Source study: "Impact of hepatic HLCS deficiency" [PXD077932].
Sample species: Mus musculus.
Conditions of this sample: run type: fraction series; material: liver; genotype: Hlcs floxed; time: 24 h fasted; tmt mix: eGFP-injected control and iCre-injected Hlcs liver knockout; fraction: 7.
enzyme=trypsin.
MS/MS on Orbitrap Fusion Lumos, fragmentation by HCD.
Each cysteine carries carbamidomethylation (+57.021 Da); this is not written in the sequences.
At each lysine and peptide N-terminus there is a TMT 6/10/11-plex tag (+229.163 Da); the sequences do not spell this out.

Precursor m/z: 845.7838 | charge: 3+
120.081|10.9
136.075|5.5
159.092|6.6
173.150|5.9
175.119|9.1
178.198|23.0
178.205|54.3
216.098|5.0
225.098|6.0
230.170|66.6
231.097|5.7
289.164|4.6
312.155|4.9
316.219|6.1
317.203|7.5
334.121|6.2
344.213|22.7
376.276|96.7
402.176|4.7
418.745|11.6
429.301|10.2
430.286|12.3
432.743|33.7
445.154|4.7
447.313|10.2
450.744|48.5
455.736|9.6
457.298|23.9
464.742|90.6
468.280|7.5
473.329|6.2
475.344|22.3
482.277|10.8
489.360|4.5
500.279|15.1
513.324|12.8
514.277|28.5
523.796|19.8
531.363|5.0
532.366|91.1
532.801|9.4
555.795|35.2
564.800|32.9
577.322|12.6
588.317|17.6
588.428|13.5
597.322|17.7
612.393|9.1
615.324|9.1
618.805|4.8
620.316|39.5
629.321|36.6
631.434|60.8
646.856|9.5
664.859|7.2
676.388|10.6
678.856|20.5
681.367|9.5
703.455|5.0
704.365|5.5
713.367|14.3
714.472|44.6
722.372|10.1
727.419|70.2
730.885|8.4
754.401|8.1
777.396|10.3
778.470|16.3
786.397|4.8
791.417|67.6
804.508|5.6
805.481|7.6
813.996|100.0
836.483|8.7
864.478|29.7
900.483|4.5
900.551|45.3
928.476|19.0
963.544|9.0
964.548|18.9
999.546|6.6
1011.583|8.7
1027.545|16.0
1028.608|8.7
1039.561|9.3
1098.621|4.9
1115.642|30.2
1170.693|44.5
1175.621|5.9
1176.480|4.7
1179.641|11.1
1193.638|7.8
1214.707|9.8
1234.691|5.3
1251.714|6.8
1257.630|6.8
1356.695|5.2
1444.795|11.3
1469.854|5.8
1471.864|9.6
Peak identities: 159.092: W immonium, 216.098: int. SQ, 230.170: cleaved tag, 231.097: int. TE, 316.219: y4^2+, 317.203: b1, 334.121: int. WM(+15.99), 376.276: y1, 402.176: int. SQW, 430.286: b2, 455.736: b6-H2O^2+, 464.742: b6^2+, 475.344: y2, 513.324: b3-CH4SO, 514.277: b7^2+, 532.366: y3, 555.795: b8-H2O^2+, 564.800: b8^2+, 577.322: b3, 612.393: b4-CH4SO, 620.316: b9-H2O^2+, 629.321: b9^2+, 631.434: y4, 676.388: b4, 678.856: b10^2+, 713.367: b11-H2O^2+, 714.472: y5-CH4SO, 722.372: b11^2+, 727.419: b5-CH4SO, 777.396: b12-H2O^2+, 778.470: y5, 786.397: b12^2+, 791.417: b5, 864.478: b6-CH4SO, 900.483: a6, 900.551: y6-CH4SO, 928.476: b6, 963.544: b7-CH4SO, 964.548: y6, 999.546: a7, 1027.545: b7, 1028.608: y7-CH4SO, 1115.642: y8-CH4SO, 1179.641: y8, 1193.638: b9-CH4SO, 1214.707: y9-CH4SO, 1257.630: b9, 1356.695: b10, 1444.795: y11-CH4SO
Best match: SLM(+15.99)VDHVTEVSQWM(+15.99)VGVK
Certainty: 99%
Calculated monoisotopic mass: 2534.3279 Da
From protein: Steroid receptor RNA activator 1 (Sra1, Q80VJ2)
Measured neutral mass: 2534.330 Da